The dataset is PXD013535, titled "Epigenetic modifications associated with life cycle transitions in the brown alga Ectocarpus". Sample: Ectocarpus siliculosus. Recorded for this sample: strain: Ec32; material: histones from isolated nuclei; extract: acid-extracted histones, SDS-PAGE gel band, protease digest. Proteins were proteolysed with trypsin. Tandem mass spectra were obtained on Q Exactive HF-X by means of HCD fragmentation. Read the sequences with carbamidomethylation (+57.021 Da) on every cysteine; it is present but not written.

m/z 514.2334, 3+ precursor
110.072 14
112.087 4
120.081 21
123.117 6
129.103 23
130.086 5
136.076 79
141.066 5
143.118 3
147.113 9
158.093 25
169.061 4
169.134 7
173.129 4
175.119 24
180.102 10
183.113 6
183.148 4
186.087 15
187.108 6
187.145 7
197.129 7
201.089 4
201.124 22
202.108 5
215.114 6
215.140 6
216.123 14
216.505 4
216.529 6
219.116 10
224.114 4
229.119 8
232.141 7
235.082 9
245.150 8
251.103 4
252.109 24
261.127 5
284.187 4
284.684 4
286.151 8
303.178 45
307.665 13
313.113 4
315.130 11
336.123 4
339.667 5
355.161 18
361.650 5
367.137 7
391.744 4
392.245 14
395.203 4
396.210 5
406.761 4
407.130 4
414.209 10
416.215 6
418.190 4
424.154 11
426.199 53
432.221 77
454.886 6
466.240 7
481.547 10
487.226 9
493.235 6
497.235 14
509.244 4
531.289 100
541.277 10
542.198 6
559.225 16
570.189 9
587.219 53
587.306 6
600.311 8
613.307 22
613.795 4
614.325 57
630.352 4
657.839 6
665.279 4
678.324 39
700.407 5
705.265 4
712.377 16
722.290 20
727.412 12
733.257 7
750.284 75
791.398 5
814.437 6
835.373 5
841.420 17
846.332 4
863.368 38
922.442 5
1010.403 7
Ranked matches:
1. NHDGYYLM[Oxidation]VEAGR | 99%
Elemental formula: C66H97N19O22S
Calculated mass: 1539.6776 Da
Precursor mass error: +0.5 ppm
From protein: alkaline phosphatase (Esi_0002_0097, D7FQ12)
Organism: Ectocarpus siliculosus
Observed mass: 1539.678 Da
Stretches of unproven order: N1-H2
Fragment assignments:
- y1, 175.119
- y2, 232.141
- y3, 303.178
- y4, 432.221
- y5, 531.289
- y6, 678.324
- y6(2+), 339.667
- y7, 791.398
- y7(2+), 396.210
- b2, 252.109
- b3, 367.137
- b4, 424.154
- b5, 587.219
- b6, 750.284
- b7, 863.368
- b8, 1010.403
- y1-17, 158.093
- y2-17, 215.114
- y3-17, 286.151
- y4-18, 414.209
- y6-64, 614.325
- y6-64(2+), 307.665
- y7-64, 727.412
- b2-17, 235.082
- b4-17, 407.130
- b5-17, 570.189
- b6-17, 733.257
- b7-17, 846.332
- a2, 224.114
- a5, 559.225
- a6, 722.290
- a7, 835.373
- int. VE-28, 201.124
- int. VE, 229.119
- int. LM[Oxidation], 261.127
- Imm-H, 110.072
- Imm-R-17, 112.087
- Imm-Y, 136.076